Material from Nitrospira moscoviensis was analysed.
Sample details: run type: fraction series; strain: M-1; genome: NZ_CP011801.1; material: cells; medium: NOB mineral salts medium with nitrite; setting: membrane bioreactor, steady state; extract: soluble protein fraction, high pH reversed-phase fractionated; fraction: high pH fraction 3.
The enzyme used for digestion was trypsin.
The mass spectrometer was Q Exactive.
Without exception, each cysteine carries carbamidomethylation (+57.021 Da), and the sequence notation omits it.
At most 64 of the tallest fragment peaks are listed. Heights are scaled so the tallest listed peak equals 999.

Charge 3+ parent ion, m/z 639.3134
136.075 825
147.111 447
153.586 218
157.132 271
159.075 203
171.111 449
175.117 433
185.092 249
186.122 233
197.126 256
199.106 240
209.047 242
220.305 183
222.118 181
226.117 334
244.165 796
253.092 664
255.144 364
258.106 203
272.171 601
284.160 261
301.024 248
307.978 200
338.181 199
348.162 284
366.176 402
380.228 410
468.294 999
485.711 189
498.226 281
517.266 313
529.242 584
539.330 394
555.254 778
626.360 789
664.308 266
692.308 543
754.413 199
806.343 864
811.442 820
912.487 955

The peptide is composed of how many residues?
Its length is 17 residues.

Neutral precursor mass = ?
1914.918 Da, where the mass equals 3 times (m/z − 1.00728).

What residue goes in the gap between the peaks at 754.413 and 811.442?
Here the gap is 57.029, a match for glycine (G) with its residue mass of 57.021.

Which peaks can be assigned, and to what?
175.117 [y_1], 272.171 [y_2], 186.122 [y_3++], 468.294 [y_4], 539.330 [y_5], 626.360 [y_6], 754.413 [y_7], 811.442 [y_8], 912.487 [y_9], 253.092 [b_2], 366.176 [b_3], 529.242 [b_4], 692.308 [b_5], 806.343 [b_6], 255.144 [y_2-NH3], 348.162 [b_3-H2O], 338.181 [a_3], 664.308 [a_5], 159.075 [internal-TG], 171.111 [internal-PT-CO], 197.126 [internal-PV], 199.106 [internal-PT], 136.075 [Imm-Y]

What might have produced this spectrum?
HDIYYNPTTGQSAPVPR (prob. 99%)

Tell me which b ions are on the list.
b2, b3, b4, b5 and b6.

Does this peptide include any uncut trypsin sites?
Missed cleavages: none.